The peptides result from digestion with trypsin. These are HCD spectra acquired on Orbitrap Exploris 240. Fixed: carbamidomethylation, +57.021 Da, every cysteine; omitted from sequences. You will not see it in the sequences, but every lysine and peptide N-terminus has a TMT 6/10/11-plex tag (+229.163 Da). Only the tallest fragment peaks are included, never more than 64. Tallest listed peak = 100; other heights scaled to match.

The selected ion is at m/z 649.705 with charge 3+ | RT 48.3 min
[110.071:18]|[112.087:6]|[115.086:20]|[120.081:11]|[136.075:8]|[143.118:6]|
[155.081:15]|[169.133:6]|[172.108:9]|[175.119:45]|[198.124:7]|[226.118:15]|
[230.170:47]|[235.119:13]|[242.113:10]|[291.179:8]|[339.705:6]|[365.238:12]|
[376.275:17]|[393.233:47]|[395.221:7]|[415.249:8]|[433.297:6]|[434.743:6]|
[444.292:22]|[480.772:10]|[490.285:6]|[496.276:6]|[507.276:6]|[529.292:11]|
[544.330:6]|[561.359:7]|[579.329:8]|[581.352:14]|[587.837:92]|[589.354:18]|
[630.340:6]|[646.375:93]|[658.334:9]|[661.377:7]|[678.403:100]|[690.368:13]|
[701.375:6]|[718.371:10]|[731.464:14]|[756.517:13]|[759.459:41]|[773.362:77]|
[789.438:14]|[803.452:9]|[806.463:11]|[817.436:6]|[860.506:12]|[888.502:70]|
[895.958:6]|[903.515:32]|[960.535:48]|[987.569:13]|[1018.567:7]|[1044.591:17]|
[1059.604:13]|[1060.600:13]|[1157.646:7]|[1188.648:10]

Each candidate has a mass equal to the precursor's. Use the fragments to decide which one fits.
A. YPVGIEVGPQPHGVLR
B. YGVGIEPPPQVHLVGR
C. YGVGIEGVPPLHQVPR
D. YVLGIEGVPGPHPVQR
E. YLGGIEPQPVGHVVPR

A
The counts of b and y ions that match are 20 for A, 5 for B, 2 for C, 2 for D and 3 for E.

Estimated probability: 0.99
Peaks accounted for:
* 678.403 = y6
* 646.375 = b4
* 888.502 = b6
* 960.535 = y9
* 393.233 = b1
* 230.170 = whole tag
* 175.119 = y1
* 759.459 = b5
* 903.515 = y8
* 444.292 = y4
* 110.071 = H immonium
* 589.354 = b3
* 1044.591 = b8
* 155.081 = internal GP
* 226.118 = internal PQ
* 731.464 = a5
* 789.438 = y7-NH3
* 581.352 = y5
* 1060.600 = y10 isotope
* 235.119 = internal PH
* 1059.604 = y10
* 987.569 = b7
* 860.506 = a6
* 365.238 = a1
* 806.463 = y7
* 1188.648 = y11
* 480.772 = y9++
* 136.075 = Y immonium
* 291.179 = y5++
* 561.359 = a3
* 198.124 = internal PQ-CO
* 661.377 = y6-NH3
* 395.221 = y7-NH3++
* 490.285 = b2
* 339.705 = y6++
* 112.087 = R-NH3 immonium
* 496.276 = internal PVGIE